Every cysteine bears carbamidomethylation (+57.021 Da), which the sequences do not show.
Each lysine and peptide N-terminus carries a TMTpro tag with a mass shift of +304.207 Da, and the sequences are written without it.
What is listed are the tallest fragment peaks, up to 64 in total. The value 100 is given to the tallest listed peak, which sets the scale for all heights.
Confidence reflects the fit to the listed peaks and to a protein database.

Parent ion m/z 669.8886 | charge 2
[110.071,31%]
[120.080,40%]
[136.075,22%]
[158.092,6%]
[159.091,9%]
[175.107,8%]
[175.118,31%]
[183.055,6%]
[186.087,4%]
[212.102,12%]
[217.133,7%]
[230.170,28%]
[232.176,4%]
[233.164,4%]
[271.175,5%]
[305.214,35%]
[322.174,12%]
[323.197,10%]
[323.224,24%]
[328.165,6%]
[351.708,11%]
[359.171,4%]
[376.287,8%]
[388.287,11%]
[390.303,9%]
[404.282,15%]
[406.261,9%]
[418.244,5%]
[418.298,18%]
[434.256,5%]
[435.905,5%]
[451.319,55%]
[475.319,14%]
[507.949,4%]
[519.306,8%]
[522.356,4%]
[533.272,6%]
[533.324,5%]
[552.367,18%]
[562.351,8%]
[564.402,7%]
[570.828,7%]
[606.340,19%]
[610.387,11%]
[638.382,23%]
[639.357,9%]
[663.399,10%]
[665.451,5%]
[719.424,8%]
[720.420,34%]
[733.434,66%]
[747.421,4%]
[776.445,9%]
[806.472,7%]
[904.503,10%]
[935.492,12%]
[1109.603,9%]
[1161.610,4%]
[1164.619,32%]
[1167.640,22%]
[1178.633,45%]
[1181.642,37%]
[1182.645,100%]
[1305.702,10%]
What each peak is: Imm-F 120.080, y1-17 158.092, y1 175.118, y2-17 271.175, tag ion 305.214, a1 376.287, b1 404.282, y3-17 418.244, b3 606.340, b4 719.424, y6 733.434, b5 776.445, b6 904.503, y8 935.492
Match: VSDLGQFIR - 99%
Modified residues: only the fixed ones; Elemental formula: C54[13C]7H100N14[15N]2O17; Calculated monoisotopic mass: 1337.7628 Da; Mass error: -0.1 ppm; Explained intensity: 26%; Bonds covered: 6 of 8; Organism: Mus musculus; Precursor neutral mass: 1337.763 Da; Stretches of unproven order: S2-D3, F7-I8

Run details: Taxonomy: Mus musculus. The sample: material: chondrocytes; extract: total protein (unenriched); fraction: 09. The protease here was trypsin. The experiment used Orbitrap Fusion Lumos as its mass spectrometer.